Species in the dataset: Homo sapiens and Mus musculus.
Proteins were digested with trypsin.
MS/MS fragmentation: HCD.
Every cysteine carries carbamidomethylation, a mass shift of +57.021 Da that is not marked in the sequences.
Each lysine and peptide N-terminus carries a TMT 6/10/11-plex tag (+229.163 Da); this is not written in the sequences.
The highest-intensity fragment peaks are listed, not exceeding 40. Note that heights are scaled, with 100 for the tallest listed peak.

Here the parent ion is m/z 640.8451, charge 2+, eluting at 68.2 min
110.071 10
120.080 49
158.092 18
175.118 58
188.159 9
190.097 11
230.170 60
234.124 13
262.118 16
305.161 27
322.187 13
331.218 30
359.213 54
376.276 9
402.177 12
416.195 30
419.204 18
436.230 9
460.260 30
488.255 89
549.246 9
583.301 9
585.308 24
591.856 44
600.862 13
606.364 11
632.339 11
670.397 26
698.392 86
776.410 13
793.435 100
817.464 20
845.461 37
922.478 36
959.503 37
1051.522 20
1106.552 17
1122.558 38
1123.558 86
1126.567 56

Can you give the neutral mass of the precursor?
1279.676 Da, calculated as (m/z − 1.00728) × 2.

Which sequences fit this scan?
#1 EEPLFNFR (0.99)

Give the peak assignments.
120.08  immonium F
158.09  y1-NH3
175.12  y1
230.17  tag ion
234.12  int FN-CO
262.12  int FN
305.16  y2-NH3
322.19  y2
331.22  a1
359.21  b1
419.20  y3-NH3
436.23  y3
460.26  a2
488.26  b2
583.30  y4
585.31  b3
632.34  prec-NH3++
670.40  a4
698.39  b4
776.41  y6-NH3
793.44  y6
817.46  a5
845.46  b5
922.48  y7
959.50  b6

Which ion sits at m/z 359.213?
m/z 359.213 corresponds to b1, i.e. the first residue (E), charge 1+.

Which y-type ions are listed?
y1, y2, y3, y4, y6 and y7.

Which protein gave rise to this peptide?
Gem-associated protein 5 (Gemin5, Q8BX17, Mus musculus), residues 672 to 679.